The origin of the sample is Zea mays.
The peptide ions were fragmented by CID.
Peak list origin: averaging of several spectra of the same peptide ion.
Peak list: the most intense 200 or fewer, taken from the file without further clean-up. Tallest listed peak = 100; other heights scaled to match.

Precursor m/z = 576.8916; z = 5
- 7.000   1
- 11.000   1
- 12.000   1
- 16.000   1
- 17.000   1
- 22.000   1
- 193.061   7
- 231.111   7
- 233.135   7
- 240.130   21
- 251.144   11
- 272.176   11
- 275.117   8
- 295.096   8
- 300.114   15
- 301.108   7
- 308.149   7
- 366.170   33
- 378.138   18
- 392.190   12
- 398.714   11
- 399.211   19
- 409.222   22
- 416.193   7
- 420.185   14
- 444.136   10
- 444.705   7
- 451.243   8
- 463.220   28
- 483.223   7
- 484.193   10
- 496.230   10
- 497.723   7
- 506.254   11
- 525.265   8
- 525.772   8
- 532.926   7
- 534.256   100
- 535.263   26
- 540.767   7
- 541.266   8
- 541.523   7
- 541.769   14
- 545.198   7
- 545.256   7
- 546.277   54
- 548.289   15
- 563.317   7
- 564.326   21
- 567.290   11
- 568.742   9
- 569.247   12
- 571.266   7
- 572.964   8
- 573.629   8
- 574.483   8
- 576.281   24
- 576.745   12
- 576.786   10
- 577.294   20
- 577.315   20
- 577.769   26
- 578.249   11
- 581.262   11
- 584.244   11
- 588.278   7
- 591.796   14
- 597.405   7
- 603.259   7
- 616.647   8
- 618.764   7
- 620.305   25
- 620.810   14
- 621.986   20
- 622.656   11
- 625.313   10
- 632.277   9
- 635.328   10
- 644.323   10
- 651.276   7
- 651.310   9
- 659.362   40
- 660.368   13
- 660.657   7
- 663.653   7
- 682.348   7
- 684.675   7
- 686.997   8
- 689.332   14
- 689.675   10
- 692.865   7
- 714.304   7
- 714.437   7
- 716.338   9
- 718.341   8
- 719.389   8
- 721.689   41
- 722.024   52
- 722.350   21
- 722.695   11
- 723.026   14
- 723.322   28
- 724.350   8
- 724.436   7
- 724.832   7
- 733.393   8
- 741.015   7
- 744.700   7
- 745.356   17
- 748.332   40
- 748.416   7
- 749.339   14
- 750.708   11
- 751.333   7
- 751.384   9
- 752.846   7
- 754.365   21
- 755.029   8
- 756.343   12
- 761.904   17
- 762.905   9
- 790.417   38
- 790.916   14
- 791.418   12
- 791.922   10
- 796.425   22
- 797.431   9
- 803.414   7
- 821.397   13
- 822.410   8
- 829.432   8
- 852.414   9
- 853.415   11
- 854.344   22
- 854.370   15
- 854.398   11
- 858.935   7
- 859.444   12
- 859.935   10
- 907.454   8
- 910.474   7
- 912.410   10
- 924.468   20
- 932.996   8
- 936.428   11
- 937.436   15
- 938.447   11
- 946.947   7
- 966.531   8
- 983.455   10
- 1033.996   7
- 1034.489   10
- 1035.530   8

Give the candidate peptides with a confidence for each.
LHDPAPSPSDFHGGLLGSEGLHLHHPR
Match confidence: 0.99
Next best: n/a

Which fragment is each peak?
272.176 = y_2+, 409.222 = y_3+, 546.277 = y_4+, 659.362 = y_5+, 796.425 = y_6+, 398.714 = y_6++, 966.531 = y_8+, 548.289 = y_9++, 591.796 = y_10++, 620.305 = y_11++, 733.393 = y_13++, 761.904 = y_14++, 790.417 = y_15++, 858.935 = y_16++, 572.964 = y_16+++, 621.986 = y_17+++, 689.332 = y_19+++, 721.689 = y_20+++, 750.708 = y_21+++, 251.144 = b_2+, 366.170 = b_3+, 463.220 = b_4+, 534.256 = b_5+, 718.341 = b_7+, 651.310 = b_12++, 821.397 = b_16++, 392.190 = y_3-NH3+, 233.135 = b_2-H2O+, 1033.996 = b_21-H2O++, 275.117 = HH internal, 300.114 = PSD internal, 484.193 = PSPSD internal, 525.265 = HLHH internal, 584.244 = PSDFH internal, 535.263 = b_5+ iso1, 620.810 = y_11++ iso1, 660.368 = y_5+ iso1, 689.675 = y_19+++ iso1, 722.024 = y_20+++ iso1, 722.350 = y_20+++ iso2, 722.695 = y_20+++ iso3, 790.916 = y_15++ iso1, 791.418 = y_15++ iso2, 791.922 = y_15++ iso3, 797.431 = y_6+ iso1, 859.444 = y_16++ iso1, 859.935 = y_16++ iso2, 1034.489 = b_21-H2O++ iso1

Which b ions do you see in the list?
b2, b3, b4, b5, b7, b12 and b16.

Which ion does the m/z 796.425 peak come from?
The ion observed at m/z 796.425 is y_6+. It represents the last 6 residues (HLHHPR), charge 1+.

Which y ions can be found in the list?
y2, y3, y4, y5, y6, y8, y9, y10, y11, y13, y14, y15, y16, y17, y19, y20 and y21.

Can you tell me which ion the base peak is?
The peak at m/z 534.256 is b_5+: the first 5 residues (LHDPA), charge 1+.